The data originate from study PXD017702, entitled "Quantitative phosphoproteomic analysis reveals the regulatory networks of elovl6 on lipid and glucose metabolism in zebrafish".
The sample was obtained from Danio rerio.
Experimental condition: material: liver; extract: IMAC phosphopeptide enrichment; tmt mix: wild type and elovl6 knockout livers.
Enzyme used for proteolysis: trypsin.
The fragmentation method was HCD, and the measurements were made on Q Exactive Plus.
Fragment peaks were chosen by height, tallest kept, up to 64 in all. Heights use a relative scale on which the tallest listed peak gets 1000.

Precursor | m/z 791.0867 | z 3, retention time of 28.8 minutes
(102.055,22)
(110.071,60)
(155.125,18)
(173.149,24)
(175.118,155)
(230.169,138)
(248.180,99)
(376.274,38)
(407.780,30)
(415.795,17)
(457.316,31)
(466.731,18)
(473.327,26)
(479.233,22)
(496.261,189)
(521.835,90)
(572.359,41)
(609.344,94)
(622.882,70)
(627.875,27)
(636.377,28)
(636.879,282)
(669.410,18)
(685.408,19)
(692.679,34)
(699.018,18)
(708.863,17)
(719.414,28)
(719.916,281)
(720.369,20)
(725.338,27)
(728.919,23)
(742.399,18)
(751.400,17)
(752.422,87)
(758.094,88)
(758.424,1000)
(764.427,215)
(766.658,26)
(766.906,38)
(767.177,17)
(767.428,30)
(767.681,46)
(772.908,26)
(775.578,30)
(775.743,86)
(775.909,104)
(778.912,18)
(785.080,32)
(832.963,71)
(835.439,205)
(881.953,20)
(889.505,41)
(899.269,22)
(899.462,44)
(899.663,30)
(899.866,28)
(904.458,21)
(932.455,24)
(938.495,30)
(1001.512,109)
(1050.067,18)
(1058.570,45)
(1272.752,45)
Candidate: (tmt)-GGLK(tmt)VETEPS(ph)PEIPSHR (0.99)
Modified residues: a TMT 6/10/11-plex tag on the N-terminus, a TMT 6/10/11-plex tag on K4 and phosphorylation on S10; Formula: C95[13C]8H170N25[15N]2O34P; Theoretical neutral mass: 2370.2350 Da; Precursor error: +1.4 ppm; Share of listed intensity explained: 66%; Bonds covered: 10 of 16; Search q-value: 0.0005; Measured neutral mass: 2370.238 Da; Order not shown by the fragments: G1-K4, P11-E12, P14-H16
Explained peaks:
102.055  Imm-E
110.071  Imm-H
175.118  y1
230.169  whole tag
407.780  b4^2
457.316  b5^2
479.233  y4-17
496.261  y4
521.835  b6^2
572.359  b7^2
609.344  y5
627.875  b8-18^2
636.879  b8^2
685.408  b9^2
719.916  b10-98^2
720.369  y6-18
758.424  precursor-98^3
785.080  precursor-18^3
832.963  b12-98^2
835.439  y7
881.953  b12^2
889.505  b13-98^2
904.458  y8-98
938.495  b13^2
1001.512  y9-98
1272.752  b8